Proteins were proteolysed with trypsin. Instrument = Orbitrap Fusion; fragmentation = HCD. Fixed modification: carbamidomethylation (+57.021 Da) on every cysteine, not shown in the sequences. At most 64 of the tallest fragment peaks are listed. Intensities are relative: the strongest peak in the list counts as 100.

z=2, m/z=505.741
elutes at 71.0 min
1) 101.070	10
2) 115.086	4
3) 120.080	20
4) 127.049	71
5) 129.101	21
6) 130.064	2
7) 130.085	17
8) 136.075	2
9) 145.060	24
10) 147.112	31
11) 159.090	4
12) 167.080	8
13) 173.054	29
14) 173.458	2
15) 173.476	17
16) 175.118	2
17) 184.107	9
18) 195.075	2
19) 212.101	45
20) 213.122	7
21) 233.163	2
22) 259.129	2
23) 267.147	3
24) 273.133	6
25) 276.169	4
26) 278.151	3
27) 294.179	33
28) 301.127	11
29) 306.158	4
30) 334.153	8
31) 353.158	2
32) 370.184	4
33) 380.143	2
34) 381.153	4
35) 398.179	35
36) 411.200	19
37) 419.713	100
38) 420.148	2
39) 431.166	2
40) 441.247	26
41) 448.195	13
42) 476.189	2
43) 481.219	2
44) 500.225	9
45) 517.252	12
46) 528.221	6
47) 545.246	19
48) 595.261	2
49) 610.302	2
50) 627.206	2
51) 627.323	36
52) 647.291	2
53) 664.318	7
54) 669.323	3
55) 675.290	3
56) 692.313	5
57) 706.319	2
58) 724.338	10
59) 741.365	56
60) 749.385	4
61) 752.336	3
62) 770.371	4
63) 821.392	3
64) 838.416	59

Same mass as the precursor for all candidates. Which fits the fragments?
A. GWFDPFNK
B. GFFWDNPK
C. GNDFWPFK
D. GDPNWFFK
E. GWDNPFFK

Answer: D

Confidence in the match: confident, 99%
Peak identities: y1 +K at 147.11, y2 +F at 294.18, y3 +F at 441.25, y4 +W at 627.32, y5 +N at 741.37, y6 +P at 838.42, y6++ at 419.71, b2 +GD at 173.05, y1-H2O at 129.10, y1-NH3 at 130.09, y2-H2O at 276.17, y4-NH3 at 610.30, y5-NH3 at 724.34, y6-NH3 at 821.39, y6-NH3++ at 411.20, a2 at 145.06, internal PN-CO at 184.11, internal PN at 212.10, internal NW-CO at 273.13, internal NW at 301.13, internal WF-CO at 306.16, internal WF at 334.15, internal PNW at 398.18, internal NWF at 448.20, internal WFF at 481.22, internal PNWF at 545.25, internal NWFF at 595.26, internal PNWFF at 692.31, F immonium at 120.08, W immonium at 159.09